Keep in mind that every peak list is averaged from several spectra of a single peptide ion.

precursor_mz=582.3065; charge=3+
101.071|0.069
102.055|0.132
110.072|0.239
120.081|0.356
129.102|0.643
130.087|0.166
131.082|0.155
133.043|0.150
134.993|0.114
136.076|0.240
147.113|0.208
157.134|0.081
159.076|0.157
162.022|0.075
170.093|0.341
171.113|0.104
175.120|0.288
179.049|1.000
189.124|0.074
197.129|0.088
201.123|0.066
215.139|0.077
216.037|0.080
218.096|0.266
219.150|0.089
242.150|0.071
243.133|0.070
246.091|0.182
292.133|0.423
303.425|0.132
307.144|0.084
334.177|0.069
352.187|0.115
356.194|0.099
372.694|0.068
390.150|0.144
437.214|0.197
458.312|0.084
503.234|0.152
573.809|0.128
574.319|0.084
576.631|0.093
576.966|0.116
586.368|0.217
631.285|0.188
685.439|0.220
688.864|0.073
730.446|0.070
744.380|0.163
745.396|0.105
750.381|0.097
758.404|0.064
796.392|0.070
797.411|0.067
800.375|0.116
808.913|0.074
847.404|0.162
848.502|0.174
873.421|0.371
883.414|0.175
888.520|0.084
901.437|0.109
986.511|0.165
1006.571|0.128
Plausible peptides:
1. KALTAEFALNHELC(+57.02)K (confidence 90%)
Modifications: carbamidomethylation on C14 | Molecular formula: C77H125N21O23S | Theoretical neutral mass: 1743.8978 Da | Share of listed intensity explained: 26% | Bonds covered: 4 of 14
Peak identities: {"y1-H2O": 129.10, "Imm-F": 120.08, "Imm-H": 110.07, "y1": 147.11, "y1-NH3": 130.09, "b7-NH3": 744.38, "Imm-C(cam)": 133.04, "Imm-E": 102.06, "parent-NH3+++ 13C": 576.97, "y6": 800.38, "b7-NH3 13C": 745.40, "parent-NH3+++": 576.63, "y2": 307.14, "y14++": 808.91, "b7-NH3++": 372.69}

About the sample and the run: The sample is from Escherichia coli. Fragmentation | HCD.